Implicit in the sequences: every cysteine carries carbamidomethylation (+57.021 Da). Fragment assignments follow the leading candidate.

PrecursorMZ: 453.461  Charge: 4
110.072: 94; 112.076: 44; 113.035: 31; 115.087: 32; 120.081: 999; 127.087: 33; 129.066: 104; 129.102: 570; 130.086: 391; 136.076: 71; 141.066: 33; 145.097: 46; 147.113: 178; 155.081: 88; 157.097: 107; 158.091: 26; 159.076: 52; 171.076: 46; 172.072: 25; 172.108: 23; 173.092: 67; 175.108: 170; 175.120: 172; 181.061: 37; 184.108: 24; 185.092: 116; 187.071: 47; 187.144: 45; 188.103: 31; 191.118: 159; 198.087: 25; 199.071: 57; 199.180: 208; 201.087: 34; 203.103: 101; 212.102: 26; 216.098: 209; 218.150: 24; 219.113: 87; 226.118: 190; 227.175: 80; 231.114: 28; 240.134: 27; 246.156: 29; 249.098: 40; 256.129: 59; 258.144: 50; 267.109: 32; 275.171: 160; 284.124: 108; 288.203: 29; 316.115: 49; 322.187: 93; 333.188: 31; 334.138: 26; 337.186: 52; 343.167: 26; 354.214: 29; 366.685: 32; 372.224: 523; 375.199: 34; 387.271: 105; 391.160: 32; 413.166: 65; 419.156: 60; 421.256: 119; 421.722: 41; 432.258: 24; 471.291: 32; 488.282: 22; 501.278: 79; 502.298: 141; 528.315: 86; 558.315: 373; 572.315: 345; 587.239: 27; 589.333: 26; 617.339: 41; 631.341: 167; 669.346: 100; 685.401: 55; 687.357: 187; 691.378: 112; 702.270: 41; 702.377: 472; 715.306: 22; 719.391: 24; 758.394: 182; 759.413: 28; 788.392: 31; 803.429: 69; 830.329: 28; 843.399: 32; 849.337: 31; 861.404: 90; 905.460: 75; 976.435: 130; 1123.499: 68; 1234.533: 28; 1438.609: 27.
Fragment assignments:
147.113	y1
218.150	y2
275.171	y3
617.339	y6
366.685	y7++
861.404	y8
976.435	y9
1123.499	y10
1438.609	y13
129.102	y1-H2O
130.086	y1-NH3
258.144	y3-NH3
843.399	y8-H2O
1234.533	y11-H2O
284.124	int PGE
316.115	int GEE
413.166	int PGEE
120.081	Imm-F
Possible peptides:
1. FKPGEEFDEDRADGAK (99%)
Chemical formula: C78H115N21O29 | Calculated mass: 1809.8170 Da | Intensity explained: 30% | Backbone bonds with an ion: 9 of 15 | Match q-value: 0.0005 | Order not fixed by the main ion series: F1-P3, G4-E6, R11-D13

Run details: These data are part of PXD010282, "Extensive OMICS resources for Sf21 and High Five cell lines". Organisms in this study: Spodoptera frugiperda and Trichoplusia ni. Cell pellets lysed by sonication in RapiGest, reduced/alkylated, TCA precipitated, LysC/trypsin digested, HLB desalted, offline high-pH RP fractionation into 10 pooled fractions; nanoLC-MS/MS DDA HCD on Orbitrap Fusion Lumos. Recorded for this sample: strain: Sf21; material: cells; extract: tryptic peptides, high pH reversed-phase prefractionated; method: MaxQuant Andromeda peak list, HCD FTMS. Enzyme: trypsin. Where isotope peaks gave a fragment's charge, it was converted to its singly charged m/z.